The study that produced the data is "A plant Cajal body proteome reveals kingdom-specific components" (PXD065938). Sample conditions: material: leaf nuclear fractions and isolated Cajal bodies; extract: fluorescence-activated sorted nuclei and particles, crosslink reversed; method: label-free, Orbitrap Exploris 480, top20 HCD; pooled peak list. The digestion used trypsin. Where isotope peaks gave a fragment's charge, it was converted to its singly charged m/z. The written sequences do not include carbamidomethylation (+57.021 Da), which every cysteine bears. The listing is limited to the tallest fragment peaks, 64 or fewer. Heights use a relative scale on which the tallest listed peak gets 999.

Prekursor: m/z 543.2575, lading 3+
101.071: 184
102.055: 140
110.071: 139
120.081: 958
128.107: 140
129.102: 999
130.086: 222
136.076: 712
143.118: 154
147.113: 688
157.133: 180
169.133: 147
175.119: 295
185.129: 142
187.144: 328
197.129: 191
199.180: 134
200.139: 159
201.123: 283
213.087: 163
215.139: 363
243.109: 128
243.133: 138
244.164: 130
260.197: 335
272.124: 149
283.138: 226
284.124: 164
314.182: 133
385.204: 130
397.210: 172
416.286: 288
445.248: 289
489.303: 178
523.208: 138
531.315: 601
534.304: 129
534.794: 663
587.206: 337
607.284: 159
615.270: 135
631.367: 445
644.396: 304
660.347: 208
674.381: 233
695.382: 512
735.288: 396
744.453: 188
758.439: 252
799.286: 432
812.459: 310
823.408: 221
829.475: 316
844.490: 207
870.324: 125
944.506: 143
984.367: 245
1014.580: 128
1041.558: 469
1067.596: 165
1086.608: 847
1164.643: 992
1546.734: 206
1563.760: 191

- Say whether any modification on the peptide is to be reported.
  Yes, it is modified: oxidation on M1.

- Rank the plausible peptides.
  M(+15.99)ACHAPDANIDGVLK
Est. probability: 0.99
Could also be: none

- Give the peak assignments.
  147.11  y(1)
260.20  y(2)
416.29  y(4)
531.32  y(5)
644.40  y(6)
758.44  y(7)
829.48  y(8)
944.51  y(9)
1041.56  y(10)
587.21  b(5)
799.29  b(7)
870.32  b(8)
984.37  b(9)
129.10  y(1)-H2O
130.09  y(1)-NH3
812.46  y(8)-NH3
523.21  b(5)-CH4SO
735.29  b(7)-CH4SO
272.12  internal DGV
284.12  internal APD
110.07  H immonium

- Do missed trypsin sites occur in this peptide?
  None were missed.

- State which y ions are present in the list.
  y1, y2, y4, y5, y6, y7, y8, y9 and y10.